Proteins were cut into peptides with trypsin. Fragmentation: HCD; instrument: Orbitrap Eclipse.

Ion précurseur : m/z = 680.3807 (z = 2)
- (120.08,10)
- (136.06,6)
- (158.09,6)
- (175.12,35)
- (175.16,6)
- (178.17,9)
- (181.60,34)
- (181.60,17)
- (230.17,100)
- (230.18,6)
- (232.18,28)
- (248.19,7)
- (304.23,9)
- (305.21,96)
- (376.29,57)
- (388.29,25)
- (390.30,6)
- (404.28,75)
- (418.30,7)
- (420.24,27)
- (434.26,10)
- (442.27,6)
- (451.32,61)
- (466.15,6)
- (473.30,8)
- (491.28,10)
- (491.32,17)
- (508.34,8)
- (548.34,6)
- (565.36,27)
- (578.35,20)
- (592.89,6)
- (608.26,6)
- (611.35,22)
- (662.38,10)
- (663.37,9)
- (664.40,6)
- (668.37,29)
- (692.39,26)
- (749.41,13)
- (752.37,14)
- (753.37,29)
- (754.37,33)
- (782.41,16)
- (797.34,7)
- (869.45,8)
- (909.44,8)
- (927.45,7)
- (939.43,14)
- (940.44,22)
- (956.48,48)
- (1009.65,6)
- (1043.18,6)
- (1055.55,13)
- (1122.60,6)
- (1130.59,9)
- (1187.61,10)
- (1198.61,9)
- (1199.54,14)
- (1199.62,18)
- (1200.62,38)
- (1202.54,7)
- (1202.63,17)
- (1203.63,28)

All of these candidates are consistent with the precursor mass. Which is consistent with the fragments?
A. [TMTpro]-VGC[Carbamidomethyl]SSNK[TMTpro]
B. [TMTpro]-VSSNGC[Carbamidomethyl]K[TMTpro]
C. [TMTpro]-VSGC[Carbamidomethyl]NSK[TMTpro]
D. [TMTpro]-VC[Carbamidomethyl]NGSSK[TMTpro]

B

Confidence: 0.99
Annotated peaks: 305.21 = intact tag, 376.29 = a1+, 404.28 = b1+, 451.32 = y1+, 473.30 = b2-H2O+, 491.32 = b2+, 578.35 = b3+, 611.35 = y2+, 664.40 = a4+, 668.37 = y3+, 692.39 = b4+, 749.41 = b5+, 782.41 = y4+, 869.45 = y5+, 909.44 = b6+, 956.48 = y6+